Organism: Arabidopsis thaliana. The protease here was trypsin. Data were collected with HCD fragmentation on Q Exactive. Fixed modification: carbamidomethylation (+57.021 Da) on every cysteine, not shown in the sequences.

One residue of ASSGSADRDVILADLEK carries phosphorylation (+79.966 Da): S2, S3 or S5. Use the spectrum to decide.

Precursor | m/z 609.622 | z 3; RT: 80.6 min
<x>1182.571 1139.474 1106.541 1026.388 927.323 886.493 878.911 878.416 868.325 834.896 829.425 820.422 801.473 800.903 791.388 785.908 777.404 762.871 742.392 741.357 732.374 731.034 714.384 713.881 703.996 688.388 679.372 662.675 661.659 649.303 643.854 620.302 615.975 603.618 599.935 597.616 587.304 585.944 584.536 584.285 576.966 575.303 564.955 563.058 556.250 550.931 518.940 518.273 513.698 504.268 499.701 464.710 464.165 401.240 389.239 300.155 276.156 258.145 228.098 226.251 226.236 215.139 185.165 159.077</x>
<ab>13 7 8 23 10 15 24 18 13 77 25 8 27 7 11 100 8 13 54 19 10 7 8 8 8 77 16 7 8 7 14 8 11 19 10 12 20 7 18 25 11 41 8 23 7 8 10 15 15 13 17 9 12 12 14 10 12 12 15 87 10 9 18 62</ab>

It is on S5, making the peptide ASSGS(ph)ADRDVILADLEK. A fit to y13²⁺ at 762.871 and y14²⁺ at 791.388 is obtained with S5 and not with S3. When tested against b2 at 159.077, y13²⁺ at 762.871 and y15²⁺ at 834.896, the placement at S5 holds and the placement at S2 does not.

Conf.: 99%
Labelled peaks: 785.908 -> y15-H3PO4²⁺; 834.896 -> y15²⁺; 688.388 -> y6; 159.077 -> b2; 742.392 -> y14-H3PO4²⁺; 575.303 -> y5; 801.473 -> y7; 829.425 -> y16-H3PO4²⁺; 878.911 -> y16²⁺ isotope; 1026.388 -> b10; 603.618 -> prec-H2O³⁺; 878.416 -> y16²⁺; 679.372 -> y12²⁺; 228.098 -> b3-H2O; 513.698 -> b10²⁺; 389.239 -> y3; 643.854 -> y11²⁺; 762.871 -> y13²⁺; 504.268 -> y4; 258.145 -> y2-H2O; 401.240 -> y7²⁺; 276.156 -> y2; 464.165 -> b9²⁺; 791.388 -> y14²⁺; 576.966 -> prec-H3PO4³⁺; 927.323 -> b9; 300.155 -> int. LAD; 464.710 -> b10-H3PO4²⁺; 714.384 -> y13-H3PO4²⁺ isotope; 713.881 -> y13-H3PO4²⁺; 585.944 -> y16³⁺; 1139.474 -> b11